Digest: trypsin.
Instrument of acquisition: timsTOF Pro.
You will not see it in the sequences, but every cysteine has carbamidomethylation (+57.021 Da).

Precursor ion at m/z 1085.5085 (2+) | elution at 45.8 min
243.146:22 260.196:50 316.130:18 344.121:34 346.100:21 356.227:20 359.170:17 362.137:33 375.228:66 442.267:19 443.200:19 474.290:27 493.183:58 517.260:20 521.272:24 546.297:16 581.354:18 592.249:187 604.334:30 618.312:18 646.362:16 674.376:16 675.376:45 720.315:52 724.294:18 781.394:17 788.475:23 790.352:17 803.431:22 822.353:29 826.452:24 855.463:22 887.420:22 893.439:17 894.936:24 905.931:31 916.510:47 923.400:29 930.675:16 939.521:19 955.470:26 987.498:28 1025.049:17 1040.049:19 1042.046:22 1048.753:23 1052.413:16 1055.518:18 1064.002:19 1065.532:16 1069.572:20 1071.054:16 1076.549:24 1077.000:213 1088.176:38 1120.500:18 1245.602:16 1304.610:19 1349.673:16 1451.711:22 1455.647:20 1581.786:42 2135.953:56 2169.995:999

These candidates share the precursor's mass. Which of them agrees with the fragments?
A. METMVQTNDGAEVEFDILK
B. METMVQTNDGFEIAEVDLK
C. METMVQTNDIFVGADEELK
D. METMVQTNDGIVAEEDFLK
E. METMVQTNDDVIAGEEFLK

B
Matching the b and y ions to the spectrum gives 8 for A, 12 for B, 8 for C, 8 for D and 8 for E.

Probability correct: 0.99
Assigned peaks:
260.196 → y2+
375.228 → y3+
474.290 → y4+
674.376 → y6+
916.510 → y8+
618.312 → y11++
1349.673 → y12+
955.470 → y17++
362.137 → b3+
493.183 → b4+
592.249 → b5+
720.315 → b6+
344.121 → b3-H2O+
1077.000 → precursor-NH3++